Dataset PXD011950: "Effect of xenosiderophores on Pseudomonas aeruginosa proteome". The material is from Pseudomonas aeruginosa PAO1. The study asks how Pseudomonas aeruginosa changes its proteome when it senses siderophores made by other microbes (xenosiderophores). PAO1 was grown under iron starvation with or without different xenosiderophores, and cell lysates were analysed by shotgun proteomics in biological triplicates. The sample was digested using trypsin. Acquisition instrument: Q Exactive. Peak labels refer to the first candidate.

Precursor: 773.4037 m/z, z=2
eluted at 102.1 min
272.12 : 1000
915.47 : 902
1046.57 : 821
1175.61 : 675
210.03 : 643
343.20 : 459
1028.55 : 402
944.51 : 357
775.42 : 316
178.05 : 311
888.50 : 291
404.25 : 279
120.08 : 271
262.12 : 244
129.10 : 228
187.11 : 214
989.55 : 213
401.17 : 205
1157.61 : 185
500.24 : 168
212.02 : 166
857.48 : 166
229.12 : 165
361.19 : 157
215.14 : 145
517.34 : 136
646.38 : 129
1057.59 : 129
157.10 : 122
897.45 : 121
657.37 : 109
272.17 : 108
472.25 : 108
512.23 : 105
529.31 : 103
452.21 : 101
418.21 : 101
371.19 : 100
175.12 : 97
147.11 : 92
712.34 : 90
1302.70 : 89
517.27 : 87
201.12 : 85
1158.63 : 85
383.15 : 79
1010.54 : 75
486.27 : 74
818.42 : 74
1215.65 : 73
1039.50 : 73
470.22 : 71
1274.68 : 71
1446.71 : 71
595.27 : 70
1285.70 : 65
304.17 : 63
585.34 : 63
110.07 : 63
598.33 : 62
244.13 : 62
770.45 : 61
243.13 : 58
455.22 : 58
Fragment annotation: {"147.11": "y1 +K", "404.25": "y4 +GTV", "646.38": "y6 +EI", "775.42": "y7 +E", "888.50": "y8 +I", "989.55": "y9 +T", "1046.57": "y10 +G", "1175.61": "y11 +E", "1274.68": "y12 +V", "157.10": "b2 +VG", "272.12": "b3 +D", "371.19": "b4 +V", "486.27": "y9-H2O++", "1028.55": "y10-H2O", "1157.61": "y11-H2O", "129.10": "a2", "244.13": "a3", "343.20": "a4", "201.12": "int(TV)", "215.14": "int(TI)", "229.12": "int(VE)", "243.13": "int(IE)", "401.17": "int(GDVE)"}
Rank 1: VGDVEGTIEEIGTVK
Estimated confidence: firm
Other contenders: none
Modified residues: none; Calculated monoisotopic mass: 1544.7934 Da; Explained intensity: 50%; Backbone bonds with an ion: 10 of 14; Source protein: Small-conductance mechanosensitive channel (cmpX, Q9ZIH0); Location: 234-248; Order taken from the database: V1-G2, E10-I11, G12-V14